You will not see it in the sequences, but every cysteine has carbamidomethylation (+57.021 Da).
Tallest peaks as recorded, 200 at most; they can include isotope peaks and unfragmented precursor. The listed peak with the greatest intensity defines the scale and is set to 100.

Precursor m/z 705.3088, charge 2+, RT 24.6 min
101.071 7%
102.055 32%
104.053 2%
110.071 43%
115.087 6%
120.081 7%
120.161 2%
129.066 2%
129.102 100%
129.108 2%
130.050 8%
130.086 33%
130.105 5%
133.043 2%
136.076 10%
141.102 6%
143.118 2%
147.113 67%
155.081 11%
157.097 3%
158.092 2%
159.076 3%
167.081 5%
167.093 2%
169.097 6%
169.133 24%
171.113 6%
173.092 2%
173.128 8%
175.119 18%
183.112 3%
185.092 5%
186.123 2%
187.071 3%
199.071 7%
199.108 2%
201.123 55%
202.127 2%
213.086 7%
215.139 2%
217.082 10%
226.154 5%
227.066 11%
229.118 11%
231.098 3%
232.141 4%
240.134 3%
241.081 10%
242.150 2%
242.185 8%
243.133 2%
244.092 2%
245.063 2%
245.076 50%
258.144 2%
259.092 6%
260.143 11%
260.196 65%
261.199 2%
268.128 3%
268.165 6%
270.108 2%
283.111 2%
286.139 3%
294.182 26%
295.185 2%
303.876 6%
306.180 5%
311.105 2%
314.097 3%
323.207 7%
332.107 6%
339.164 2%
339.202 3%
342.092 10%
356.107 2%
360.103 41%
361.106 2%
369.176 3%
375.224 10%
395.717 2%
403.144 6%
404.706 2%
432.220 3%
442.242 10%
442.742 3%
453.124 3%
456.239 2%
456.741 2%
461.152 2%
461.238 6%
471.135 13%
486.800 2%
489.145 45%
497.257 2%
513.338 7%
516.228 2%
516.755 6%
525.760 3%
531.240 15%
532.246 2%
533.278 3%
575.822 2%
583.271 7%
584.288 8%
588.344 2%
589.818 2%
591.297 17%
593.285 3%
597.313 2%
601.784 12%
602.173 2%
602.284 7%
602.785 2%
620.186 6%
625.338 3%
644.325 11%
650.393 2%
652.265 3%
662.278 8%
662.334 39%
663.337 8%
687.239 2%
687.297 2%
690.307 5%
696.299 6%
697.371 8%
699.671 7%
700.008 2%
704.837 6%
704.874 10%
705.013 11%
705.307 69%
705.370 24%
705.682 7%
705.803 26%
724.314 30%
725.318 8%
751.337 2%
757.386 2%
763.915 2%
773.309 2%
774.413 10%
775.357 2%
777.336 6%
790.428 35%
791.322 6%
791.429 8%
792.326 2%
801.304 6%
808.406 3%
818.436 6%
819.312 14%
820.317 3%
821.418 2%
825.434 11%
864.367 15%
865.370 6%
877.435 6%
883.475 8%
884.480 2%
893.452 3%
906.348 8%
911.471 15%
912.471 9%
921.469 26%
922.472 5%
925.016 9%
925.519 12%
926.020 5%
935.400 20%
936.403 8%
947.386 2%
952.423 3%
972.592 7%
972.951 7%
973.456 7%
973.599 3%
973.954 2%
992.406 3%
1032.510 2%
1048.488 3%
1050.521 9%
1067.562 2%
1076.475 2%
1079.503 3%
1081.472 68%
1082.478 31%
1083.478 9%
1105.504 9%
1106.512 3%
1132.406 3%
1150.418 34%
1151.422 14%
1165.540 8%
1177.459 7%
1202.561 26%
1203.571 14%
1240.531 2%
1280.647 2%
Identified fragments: 129.102 = y1-H2O, 705.307 = prec++, 147.113 = y1, 260.196 = y2, 201.123 = DL-CO internal, 245.076 = b2, 489.145 = b4, 360.103 = b3, 662.334 = y6, 790.428 = y7, 1150.418 = b10, 130.086 = y1-NH3, 102.055 = immonium E, 705.803 = prec++ isotope, 921.469 = y8, 591.297 = y5, 819.312 = b7, 1151.422 = b10 isotope, 471.135 = b4-H2O, 644.325 = y6-H2O, 229.118 = DL internal, 260.143 = MK internal, 227.066 = b2-H2O, 342.092 = b3-H2O, 217.082 = a2, 375.224 = y3, 1050.521 = y9, 242.185 = y2-H2O, 906.348 = b8, 791.429 = y7 isotope, 1165.540 = y10, 663.337 = y6 isotope, 583.271 = y10++, 696.299 = prec-H2O++, 620.186 = b5, 332.107 = a3, 791.322 = a7, 516.755 = y9-H2O++, 461.238 = y8++, 801.304 = b7-H2O, 403.144 = ASED internal, 922.472 = y8 isotope, 525.760 = y9++, 820.317 = b7 isotope, 159.076 = AS internal, 1132.406 = b10-H2O, 1032.510 = y9-H2O, 202.127 = DL-CO internal isotope, 261.199 = y2 isotope, 104.053 = immonium M, 361.106 = b3 isotope, 602.173 = b5-H2O, 395.717 = y7++, 461.152 = a4, 792.326 = a7 isotope
Candidate peptides:
1. (+27.99)-SEDEMKASEDLK: favoured, 70%
2. S(+27.99)EDEMKASEDLK: outside chance, 20%
Positional isomers that this scan does not fully resolve.
Species: Homo sapiens
Neutral mass: 1408.603 Da

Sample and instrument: The sample derives from Homo sapiens. Sample details: material: right atrium biopsy; clinical group: mitral valve regurgitation; fraction: 4. The digesting enzyme was trypsin. Peptides were fragmented with HCD and the spectra were recorded on Q Exactive.